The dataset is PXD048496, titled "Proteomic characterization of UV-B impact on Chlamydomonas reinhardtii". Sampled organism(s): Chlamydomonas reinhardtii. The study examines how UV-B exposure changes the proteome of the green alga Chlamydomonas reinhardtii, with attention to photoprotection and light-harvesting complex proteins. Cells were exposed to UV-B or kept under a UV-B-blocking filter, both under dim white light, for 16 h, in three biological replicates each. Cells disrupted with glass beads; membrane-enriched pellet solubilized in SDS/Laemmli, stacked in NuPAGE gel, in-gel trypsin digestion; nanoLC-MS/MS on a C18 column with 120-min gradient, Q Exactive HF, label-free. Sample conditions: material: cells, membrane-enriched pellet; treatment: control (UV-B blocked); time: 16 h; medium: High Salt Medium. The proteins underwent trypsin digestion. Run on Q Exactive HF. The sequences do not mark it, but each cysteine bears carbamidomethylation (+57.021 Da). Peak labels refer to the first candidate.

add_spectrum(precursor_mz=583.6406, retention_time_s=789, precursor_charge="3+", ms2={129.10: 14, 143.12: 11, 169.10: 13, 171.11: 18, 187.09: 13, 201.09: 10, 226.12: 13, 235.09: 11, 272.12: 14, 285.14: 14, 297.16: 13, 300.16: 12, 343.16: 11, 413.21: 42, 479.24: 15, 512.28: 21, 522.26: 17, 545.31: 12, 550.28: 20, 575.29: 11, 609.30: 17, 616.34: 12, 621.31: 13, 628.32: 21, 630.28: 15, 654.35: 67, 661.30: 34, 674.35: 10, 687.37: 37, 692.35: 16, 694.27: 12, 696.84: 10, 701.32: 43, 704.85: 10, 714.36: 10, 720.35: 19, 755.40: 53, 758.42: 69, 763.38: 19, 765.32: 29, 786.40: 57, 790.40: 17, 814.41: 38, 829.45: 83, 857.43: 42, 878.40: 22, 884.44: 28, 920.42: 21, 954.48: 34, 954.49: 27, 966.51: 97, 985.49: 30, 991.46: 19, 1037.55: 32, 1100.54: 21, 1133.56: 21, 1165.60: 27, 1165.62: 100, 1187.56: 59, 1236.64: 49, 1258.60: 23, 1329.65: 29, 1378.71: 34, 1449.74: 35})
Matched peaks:
y6	545.31
y7 +A	616.34
y8 +A	687.37
y9 +A	758.42
y10 +A	829.45
y11 +H	966.51
y12 +A	1037.55
y14 +GA	1165.60
y15 +A	1236.64
y16++ +A	654.35
y17 +A	1378.71
y18 +A	1449.74
b2 +VA	171.11
b3 +E	300.16
b14	1133.56
y1-H2O	129.10
a2	143.12
int(AEA)	272.12
int(AEAA)	343.16
Top candidate: VAEAAAAGAAHAAAAGGNAVK - high, 99%
PTMs: none | Precursor mass error: +2.0 ppm | Bond coverage: 13 of 20 | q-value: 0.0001 | Taxon: Chlamydomonas reinhardtii | Measured neutral mass: 1747.900 Da